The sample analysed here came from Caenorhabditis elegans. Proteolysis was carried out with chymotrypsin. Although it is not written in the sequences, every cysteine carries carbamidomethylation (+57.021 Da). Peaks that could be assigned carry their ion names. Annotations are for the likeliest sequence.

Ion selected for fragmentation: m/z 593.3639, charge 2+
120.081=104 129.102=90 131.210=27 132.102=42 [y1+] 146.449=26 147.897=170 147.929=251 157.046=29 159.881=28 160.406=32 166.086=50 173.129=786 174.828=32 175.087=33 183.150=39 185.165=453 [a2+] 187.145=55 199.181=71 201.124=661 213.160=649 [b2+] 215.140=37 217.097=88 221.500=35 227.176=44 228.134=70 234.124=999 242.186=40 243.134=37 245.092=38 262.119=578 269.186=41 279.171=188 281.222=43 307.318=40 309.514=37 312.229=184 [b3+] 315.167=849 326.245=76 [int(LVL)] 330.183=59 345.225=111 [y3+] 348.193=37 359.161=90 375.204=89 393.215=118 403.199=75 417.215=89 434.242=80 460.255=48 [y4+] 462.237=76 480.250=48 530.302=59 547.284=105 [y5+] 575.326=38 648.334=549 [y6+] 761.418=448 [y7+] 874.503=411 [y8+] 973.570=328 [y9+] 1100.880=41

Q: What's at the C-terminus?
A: The residue is leucine or isoleucine (L/I).

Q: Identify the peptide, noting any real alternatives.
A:
1. VLVLITSDRGL (99%)

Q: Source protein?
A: F-ATPase gamma subunit (CELE_Y69A2AR.18, Q95XJ0), residues 96 to 106.

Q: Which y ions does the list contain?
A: y1, y3, y4, y5, y6, y7, y8 and y9.

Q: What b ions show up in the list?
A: b2 and b3.